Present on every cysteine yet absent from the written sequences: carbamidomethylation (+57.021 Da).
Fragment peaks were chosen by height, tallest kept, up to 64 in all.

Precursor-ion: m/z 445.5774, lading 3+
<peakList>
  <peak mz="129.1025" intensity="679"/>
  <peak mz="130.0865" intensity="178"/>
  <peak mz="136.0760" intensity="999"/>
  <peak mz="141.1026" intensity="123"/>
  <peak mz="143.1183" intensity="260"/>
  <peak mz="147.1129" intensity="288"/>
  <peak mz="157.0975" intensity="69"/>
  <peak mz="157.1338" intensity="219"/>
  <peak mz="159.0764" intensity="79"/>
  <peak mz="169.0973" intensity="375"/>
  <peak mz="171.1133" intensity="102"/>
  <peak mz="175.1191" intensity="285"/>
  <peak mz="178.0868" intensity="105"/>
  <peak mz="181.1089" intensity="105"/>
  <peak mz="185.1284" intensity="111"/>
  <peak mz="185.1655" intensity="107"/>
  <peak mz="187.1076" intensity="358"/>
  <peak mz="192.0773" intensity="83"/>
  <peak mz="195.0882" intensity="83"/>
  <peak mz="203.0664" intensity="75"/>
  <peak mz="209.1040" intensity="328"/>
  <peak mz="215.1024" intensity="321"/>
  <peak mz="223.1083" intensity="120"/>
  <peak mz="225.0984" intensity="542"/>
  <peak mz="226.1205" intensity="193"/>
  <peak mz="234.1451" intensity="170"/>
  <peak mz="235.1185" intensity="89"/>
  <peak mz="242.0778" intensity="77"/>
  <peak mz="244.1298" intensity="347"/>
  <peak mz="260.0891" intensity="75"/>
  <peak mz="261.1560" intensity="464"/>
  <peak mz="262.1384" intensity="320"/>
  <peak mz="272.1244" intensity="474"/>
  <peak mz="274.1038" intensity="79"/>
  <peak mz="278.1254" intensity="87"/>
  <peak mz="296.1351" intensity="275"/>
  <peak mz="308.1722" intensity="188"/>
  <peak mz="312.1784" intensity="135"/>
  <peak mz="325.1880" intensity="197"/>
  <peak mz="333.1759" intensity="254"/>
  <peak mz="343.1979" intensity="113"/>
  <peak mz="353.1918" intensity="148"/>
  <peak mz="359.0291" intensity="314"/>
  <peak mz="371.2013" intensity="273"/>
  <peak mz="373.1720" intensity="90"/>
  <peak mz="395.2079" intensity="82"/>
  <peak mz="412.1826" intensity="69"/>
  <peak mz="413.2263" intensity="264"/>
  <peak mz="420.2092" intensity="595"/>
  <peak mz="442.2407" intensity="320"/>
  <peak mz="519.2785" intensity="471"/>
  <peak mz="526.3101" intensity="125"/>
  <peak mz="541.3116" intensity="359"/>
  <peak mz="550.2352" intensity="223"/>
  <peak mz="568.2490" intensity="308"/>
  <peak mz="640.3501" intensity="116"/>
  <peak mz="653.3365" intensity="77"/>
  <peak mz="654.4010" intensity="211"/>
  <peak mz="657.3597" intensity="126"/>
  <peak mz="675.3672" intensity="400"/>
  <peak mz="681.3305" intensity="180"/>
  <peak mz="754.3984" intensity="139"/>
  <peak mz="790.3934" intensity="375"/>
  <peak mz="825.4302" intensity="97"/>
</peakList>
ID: SHAQSGILVAHSK [almost certain]
PTMs: none
Molecular formula: C57H95N19O18
Calculated monoisotopic mass: 1333.7102 Da
Explained intensity: 30%
Bond coverage: 9 of 12
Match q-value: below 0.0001
Source protein: Peroxidase (PMI1836, B4EZS4)
Position in protein: 2-14
Precursor neutral mass: 1333.710 Da
Residues the ladder does not order: S1-H2, Q4-G6
Assigned peaks:
m/z 129.1025: y1-18
m/z 130.0865: y1-17
m/z 147.1129: y1
m/z 225.0984: b2
m/z 234.1451: y2
m/z 278.1254: b3-18
m/z 296.1351: b3
m/z 308.1722: internal VAH
m/z 353.1918: y3-18
m/z 371.2013: y3
m/z 442.2407: y4
m/z 541.3116: y5
m/z 550.2352: b6-18
m/z 568.2490: b6
m/z 653.3365: a7
m/z 654.4010: y6
m/z 681.3305: b7
Likely also present: VDGVVSADK [z=2] - b2 215.1024, y2 262.1384, b3 272.1244, y3 333.1759, y4 420.2092, y5 519.2785, y7 675.3672, y8 790.3934

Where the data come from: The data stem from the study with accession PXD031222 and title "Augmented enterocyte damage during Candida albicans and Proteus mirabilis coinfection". Species in the dataset: Candida albicans and Proteus mirabilis HI4320. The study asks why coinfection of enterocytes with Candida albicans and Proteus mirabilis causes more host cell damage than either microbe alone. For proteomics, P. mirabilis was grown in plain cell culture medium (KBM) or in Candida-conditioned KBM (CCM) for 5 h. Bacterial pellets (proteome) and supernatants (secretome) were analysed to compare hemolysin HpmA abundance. Sample conditions: strain: HI4320; medium: KBM cell culture medium; treatment: none (unconditioned medium); time: 5 h. Digest: trypsin. The measurements were made on Q Exactive HF.